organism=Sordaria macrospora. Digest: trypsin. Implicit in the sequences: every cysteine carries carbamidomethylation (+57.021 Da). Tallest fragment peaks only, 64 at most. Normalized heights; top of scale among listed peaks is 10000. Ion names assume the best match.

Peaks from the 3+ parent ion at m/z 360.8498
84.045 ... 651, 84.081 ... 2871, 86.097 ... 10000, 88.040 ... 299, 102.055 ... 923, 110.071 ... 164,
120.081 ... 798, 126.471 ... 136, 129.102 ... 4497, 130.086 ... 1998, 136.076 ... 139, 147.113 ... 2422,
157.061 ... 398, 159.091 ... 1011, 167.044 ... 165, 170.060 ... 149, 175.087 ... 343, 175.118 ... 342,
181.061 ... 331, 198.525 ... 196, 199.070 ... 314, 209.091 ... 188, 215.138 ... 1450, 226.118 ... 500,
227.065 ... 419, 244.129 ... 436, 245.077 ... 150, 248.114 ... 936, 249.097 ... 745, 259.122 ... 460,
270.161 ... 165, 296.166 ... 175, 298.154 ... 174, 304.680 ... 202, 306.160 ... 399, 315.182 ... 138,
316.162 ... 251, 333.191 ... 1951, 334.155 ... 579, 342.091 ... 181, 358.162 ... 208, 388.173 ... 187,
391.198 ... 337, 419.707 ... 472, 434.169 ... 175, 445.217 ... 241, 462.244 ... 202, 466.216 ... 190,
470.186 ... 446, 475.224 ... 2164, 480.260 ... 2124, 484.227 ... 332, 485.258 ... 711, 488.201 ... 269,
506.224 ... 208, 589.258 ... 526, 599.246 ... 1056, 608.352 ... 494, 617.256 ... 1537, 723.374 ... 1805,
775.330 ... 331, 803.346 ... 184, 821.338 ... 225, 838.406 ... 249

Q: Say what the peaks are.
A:
84.045: Imm-E-H2O
84.081: Imm-K-NH3
86.097: Imm-L/I
88.040: Imm-D
102.055: Imm-E
120.081: Imm-F
129.102: y1-H2O
130.086: y1-NH3
147.113: y1
159.091: Imm-W
215.138: a2
227.065: internal ED-H2O
244.129: internal DK
245.077: internal ED
296.166: y4-NH3(2+)
304.680: y4(2+)
306.160: internal FW-CO
315.182: y2-H2O
316.162: y2-NH3
333.191: y2
334.155: internal FW
358.162: b3
391.198: internal DKF
419.707: y6(2+)
475.224: y7-H2O(2+)
480.260: y3
484.227: y7(2+)
506.224: internal DDKF
608.352: y4
723.374: y5
838.406: y6

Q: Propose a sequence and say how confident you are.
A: LEDDKFWK 99%